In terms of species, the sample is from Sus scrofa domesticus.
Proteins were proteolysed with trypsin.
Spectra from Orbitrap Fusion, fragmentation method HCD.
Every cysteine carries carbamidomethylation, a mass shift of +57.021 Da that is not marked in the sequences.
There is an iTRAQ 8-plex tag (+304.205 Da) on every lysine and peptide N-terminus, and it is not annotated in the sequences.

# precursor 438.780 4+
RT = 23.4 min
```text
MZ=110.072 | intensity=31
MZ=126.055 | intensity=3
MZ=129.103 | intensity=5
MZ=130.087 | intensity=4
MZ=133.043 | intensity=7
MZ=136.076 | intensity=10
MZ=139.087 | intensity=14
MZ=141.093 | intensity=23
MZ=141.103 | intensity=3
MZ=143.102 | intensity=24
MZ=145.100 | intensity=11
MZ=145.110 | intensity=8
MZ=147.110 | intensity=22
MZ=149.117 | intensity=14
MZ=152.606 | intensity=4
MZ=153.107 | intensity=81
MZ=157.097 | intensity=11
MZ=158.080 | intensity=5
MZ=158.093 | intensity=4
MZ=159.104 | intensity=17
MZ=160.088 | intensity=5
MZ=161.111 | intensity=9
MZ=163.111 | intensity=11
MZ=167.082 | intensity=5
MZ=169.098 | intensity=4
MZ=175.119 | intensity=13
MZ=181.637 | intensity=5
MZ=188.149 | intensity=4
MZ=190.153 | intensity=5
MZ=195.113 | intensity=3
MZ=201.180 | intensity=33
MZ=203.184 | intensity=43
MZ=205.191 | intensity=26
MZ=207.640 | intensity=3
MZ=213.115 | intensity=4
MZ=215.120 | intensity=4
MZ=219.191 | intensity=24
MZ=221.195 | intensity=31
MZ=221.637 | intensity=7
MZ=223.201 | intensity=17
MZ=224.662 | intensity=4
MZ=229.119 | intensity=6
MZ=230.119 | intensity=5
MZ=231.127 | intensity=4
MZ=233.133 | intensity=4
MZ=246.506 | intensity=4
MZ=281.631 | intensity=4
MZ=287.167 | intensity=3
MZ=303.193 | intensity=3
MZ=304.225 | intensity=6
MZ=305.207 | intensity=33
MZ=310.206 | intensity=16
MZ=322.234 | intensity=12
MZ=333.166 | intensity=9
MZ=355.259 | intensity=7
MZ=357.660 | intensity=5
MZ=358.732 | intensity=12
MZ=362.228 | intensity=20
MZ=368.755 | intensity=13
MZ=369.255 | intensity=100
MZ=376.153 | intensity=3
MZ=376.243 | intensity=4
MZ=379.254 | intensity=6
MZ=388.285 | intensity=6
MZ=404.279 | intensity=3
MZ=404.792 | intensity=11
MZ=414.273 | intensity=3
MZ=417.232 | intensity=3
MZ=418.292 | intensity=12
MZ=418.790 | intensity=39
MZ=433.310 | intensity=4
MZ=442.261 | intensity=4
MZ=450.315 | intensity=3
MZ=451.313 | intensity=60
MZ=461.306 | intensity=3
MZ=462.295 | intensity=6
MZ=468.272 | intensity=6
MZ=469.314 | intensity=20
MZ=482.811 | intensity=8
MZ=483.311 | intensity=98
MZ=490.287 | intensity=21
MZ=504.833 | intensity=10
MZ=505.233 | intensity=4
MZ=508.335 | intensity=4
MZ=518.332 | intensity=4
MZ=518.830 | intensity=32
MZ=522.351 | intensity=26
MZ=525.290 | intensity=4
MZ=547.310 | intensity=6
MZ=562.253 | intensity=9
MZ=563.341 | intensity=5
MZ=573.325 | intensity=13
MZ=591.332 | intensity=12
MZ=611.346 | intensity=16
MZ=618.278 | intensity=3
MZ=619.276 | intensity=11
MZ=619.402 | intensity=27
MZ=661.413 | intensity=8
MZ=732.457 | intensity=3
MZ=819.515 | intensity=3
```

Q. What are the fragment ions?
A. [(451.313, "y_1"), (522.351, "y_2"), (619.402, "y_3"), (310.206, "y_3^2+"), (358.732, "y_4^2+"), (369.255, "b_1^2+"), (418.790, "b_2^2+"), (483.311, "b_3^2+"), (518.830, "b_4^2+"), (305.207, "whole tag")]

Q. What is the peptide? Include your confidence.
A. KVEAPPAK [0.99]

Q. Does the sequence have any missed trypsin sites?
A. Total missed: 1 (after K1).

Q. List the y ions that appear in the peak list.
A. y1, y2, y3 and y4.